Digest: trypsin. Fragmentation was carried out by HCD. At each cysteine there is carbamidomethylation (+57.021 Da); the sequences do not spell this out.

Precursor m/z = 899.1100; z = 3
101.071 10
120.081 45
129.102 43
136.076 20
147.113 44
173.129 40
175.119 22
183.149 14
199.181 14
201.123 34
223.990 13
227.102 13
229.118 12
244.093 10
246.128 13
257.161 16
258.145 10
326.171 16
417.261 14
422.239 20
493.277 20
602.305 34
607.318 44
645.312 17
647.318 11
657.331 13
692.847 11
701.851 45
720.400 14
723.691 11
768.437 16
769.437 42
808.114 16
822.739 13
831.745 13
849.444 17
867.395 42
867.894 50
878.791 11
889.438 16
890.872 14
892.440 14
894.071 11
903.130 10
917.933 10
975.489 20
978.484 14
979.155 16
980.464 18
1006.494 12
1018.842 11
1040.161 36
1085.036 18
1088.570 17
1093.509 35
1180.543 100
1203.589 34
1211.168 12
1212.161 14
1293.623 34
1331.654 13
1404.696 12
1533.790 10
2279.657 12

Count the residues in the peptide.
Number of residues: 23.

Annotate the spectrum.
y10 1180.54, immonium F 120.08, b12++ 701.85, y5 607.32, y1 147.11, y1-H2O 129.10, int LS-CO 173.13, y9 1093.51, int LS 201.12, b10++ 602.31, y11 1293.62, b10 1203.59, y3 422.24, b8 975.49, y4 493.28, b9 1088.57, y7 849.44, b4-NH3++ 257.16, y8 978.48, b3 417.26, y6 720.40, b11-H2O++ 657.33, b11 1331.65, int DL 229.12, y11++ 647.32, b12-H2O++ 692.85, immonium Q 101.07, y2-NH3 258.15, int DQ 244.09

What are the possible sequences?
IFRLSDQDLDQALSDEELNAFQK [secure]

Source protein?
Mitochondrial Rho GTPase 2 (RHOT2, Q8IXI1), residues 192 to 214.